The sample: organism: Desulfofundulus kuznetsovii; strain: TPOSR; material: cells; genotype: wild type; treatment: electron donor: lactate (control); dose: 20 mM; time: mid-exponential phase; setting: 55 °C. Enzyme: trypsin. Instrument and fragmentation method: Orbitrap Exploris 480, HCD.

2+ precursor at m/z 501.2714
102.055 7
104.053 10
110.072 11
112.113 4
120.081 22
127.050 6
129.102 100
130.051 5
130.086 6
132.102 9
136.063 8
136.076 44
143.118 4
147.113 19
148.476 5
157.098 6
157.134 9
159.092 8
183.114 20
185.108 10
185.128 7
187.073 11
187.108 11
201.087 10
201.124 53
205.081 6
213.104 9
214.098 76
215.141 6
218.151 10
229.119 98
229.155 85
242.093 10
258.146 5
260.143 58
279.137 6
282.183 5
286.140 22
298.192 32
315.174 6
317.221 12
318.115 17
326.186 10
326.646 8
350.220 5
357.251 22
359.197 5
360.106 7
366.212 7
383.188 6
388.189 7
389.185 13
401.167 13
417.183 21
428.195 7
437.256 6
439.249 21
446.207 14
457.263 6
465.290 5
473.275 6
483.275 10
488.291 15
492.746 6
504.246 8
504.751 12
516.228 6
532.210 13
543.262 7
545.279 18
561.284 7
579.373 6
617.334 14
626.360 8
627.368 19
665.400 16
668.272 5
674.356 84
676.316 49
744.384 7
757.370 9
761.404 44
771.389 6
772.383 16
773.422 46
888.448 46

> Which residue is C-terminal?
Leucine or isoleucine (L/I)

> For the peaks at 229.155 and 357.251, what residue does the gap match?
The gap amounts to 128.096; the matching residue is lysine (K) at residue mass 128.095.

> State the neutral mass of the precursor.
1000.528 Da, found by subtracting 1.00728 from the m/z and multiplying the difference by 2.

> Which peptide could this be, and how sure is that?
LDVGEMKPL
Probability: 99%

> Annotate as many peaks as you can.
y1 132.102
y2 229.155
y3 357.251
y4 488.291
y5 617.334
y6 674.356
y7 773.422
y8 888.448
b2 229.119
a2 201.124
internal VGE 286.140
internal GEM 318.115
internal EMK 389.185
internal DVGE 401.167
internal VGEM 417.183
internal GEMK 446.207
imm E 102.055
imm M 104.053